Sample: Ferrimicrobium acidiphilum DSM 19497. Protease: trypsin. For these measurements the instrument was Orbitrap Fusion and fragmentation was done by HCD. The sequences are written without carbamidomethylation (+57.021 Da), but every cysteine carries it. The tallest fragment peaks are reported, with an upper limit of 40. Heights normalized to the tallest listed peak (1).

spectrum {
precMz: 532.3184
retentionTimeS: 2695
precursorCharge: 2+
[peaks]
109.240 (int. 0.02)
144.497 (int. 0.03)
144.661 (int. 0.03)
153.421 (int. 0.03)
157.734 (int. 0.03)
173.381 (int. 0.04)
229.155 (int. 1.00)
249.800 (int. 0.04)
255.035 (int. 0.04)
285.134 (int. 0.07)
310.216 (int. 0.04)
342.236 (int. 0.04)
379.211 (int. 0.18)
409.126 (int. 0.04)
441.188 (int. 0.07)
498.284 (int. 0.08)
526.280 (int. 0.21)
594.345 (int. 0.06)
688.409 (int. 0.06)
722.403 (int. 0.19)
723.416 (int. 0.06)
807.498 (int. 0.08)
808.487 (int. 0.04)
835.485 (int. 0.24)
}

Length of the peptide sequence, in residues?
Residue count: 9.

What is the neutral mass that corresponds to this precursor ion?
Multiplying (m/z − 1.00728) by 2 gives a neutral mass of 1062.622 Da.

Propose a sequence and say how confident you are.
LQHFPVLPL [0.98]

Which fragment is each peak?
229.16 = y2; 835.49 = b7; 526.28 = b4; 722.40 = b6; 379.21 = b3; 498.28 = a4; 285.13 = internal HF; 342.24 = y3; 310.22 = internal PVL

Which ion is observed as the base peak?
Assignment for m/z 229.155: y2, i.e. the last 2 residues (PL), charge 1+.

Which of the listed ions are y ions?
y2 and y3.

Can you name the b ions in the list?
b3, b4, b6 and b7.

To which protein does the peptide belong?
Baseplate J-like protein (FEAC_09190, A0A0D8FY67), residues 316 to 324.